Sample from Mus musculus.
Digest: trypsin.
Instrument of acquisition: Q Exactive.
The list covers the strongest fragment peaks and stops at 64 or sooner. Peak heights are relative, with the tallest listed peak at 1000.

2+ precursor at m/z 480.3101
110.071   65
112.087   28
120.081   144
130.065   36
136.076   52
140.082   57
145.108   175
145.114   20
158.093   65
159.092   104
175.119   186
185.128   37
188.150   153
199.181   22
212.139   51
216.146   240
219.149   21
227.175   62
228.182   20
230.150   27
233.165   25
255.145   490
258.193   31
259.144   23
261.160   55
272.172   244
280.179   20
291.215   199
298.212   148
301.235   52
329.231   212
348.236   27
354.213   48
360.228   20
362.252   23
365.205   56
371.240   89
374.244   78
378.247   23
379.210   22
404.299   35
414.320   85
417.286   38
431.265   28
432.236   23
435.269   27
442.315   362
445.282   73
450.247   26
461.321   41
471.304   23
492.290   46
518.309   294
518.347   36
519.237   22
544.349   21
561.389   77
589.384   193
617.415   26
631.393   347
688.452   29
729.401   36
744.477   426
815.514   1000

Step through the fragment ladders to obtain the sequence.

The precursor ion (m/z 480.3101, charge 2+) has a neutral mass of 958.606 Da.

Here is the y series, read from the C-terminus and starting from water plus a proton (19.018):
y1 175.119: +156.101 = R
y2 272.172: +97.053 = P
y3 371.240: +99.068 = V
y4 518.309: +147.069 = F
y5 631.393: +113.084 = L/I
y6 744.477: +113.084 = L/I
Last y -> MH+ (whole peptide): 215.14 = A with the terminal +144.10

The b ladder begins at 1.007 (a proton) and is read from the N-terminus:
b1 216.146: +215.139 = A with the terminal +144.10
b2 329.231: +113.085 = L/I
b3 442.315: +113.084 = L/I
b4 589.384: +147.069 = F
b5 688.452: +99.068 = V
Delta (MH+ - H2O - last b): 253.15 = possibly P + R

Match = (+144.10)-ALLFVPR, mass (calc.) = 958.609 Da. Caveat: nothing in these steps tells L from I.

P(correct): 99%
Fragment ions: 112.087 [imm R-NH3] | 120.081 [imm F] | 145.108 [tag ion] | 158.093 [y1-NH3] | 175.119 [y1] | 188.150 [a1] | 199.181 [internal LL-CO] | 216.146 [b1] | 227.175 [internal LL] | 233.165 [internal LF-CO] | 255.145 [y2-NH3] | 261.160 [internal LF] | 272.172 [y2] | 301.235 [a2] | 329.231 [b2] | 354.213 [y3-NH3] | 360.228 [internal LFV] | 371.240 [y3] | 374.244 [internal LLF] | 414.320 [a3] | 442.315 [b3] | 471.304 [precursor-H2O++] | 518.309 [y4] | 561.389 [a4] | 589.384 [b4] | 631.393 [y5] | 688.452 [b5] | 744.477 [y6]